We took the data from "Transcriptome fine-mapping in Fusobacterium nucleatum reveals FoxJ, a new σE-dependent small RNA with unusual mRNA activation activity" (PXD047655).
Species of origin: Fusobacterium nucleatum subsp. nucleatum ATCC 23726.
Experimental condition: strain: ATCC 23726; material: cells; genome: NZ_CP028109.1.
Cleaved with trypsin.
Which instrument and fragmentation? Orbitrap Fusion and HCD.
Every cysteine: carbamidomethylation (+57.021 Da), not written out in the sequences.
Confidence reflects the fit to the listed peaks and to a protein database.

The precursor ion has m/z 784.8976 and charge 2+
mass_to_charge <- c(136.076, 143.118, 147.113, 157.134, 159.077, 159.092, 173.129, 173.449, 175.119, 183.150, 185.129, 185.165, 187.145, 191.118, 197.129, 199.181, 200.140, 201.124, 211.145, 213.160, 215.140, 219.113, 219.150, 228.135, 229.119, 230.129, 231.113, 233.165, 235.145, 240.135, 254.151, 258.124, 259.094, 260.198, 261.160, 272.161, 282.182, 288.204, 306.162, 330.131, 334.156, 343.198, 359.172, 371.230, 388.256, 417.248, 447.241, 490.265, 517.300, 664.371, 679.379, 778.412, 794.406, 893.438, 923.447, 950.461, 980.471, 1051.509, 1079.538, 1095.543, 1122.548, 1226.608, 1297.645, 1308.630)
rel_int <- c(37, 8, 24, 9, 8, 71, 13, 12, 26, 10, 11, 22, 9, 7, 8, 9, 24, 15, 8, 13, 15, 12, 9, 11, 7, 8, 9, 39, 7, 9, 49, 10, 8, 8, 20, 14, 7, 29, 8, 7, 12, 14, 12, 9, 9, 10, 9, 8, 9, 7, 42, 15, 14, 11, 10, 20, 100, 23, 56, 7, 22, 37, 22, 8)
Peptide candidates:
1) GTIAFVGEDYVEIR 90%
Intensity explained: 51%
Cleavages seen: 11 of 13
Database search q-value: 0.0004
Protein match: Preprotein translocase, YajC subunit (yajC, D5RBU1)
Protein positions: 73-86
Precursor neutral mass: 1567.781 Da
Order not fixed by the main ion series: G1-T2, Y10-V11
Annotation: 136.076 imm(Y), 157.134 internal-IA-CO, 159.077 b_2, 175.119 y_1, 185.129 internal-IA, 187.145 internal-TI-CO, 191.118 internal-AF-CO, 197.129 internal-TI-H2O, 201.124 internal-VE-CO, 215.140 internal-TI, 219.113 internal-AF, 229.119 internal-VE, 254.151 b_3-H2O, 272.161 b_3, 288.204 y_2, 343.198 b_4, 417.248 y_3, 490.265 b_5, 679.379 y_5, 794.406 y_6, 923.447 y_7, 980.471 y_8, 1079.538 y_9, 1226.608 y_10, 1297.645 y_11